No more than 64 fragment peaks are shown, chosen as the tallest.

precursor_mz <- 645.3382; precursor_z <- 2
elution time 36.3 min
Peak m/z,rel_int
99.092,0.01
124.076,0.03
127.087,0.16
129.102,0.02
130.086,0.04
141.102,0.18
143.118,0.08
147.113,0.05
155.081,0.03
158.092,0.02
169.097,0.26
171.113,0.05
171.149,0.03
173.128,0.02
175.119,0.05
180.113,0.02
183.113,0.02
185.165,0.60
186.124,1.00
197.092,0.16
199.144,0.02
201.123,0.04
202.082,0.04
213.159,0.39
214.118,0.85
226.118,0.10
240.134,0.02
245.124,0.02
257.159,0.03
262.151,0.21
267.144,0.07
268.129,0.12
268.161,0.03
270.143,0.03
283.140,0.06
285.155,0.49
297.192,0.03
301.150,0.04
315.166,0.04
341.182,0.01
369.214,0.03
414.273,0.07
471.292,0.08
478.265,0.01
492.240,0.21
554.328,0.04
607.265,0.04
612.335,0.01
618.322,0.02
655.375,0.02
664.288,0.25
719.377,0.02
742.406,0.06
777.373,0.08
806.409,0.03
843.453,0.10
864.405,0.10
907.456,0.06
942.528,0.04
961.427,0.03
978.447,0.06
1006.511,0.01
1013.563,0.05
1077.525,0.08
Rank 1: LVVNSLGDTESR (confidence 99%)
Mods: none; Molecular formula: C53H92N16O21; Calculated monoisotopic mass: 1288.6623 Da; Intensity explained: 33%; Backbone bonds with an ion: 9 of 11; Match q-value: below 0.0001; Source protein: Histidine--tRNA ligase (hisS, A0A0B6AK36); Residues: 162-173; Organism: Priestia megaterium; Observed mass: 1288.662 Da; Order not fixed by the main ion series: L1-V2, T9-E10
Fragment ions: 175.119 y1, 262.151 y2, 492.240 y4, 607.265 y5, 664.288 y6, 777.373 y7, 864.405 y8, 978.447 y9, 1077.525 y10, 213.159 b2, 158.092 y1-NH3, 245.124 y2-NH3, 961.427 y9-NH3, 185.165 a2, 283.140 VNS-H2O internal, 301.150 VNS internal, 315.166 NSL internal

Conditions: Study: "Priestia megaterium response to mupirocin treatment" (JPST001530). Species: Priestia megaterium NBRC 15308 = ATCC 14581. The study examines the expression of two isoleucyl-tRNA synthetase genes (ileS1, constitutive; ileS2, stress-induced and conferring mupirocin resistance) in Priestia megaterium. Cells were grown under control conditions and with mupirocin, and their proteomes were analysed. Proteomic analysis of Priestia megaterium cells on a Q Exactive mass spectrometer. Sample details: strain: NBRC 15308 (ATCC 14581). Cleavage enzyme: trypsin. MS used: Q Exactive.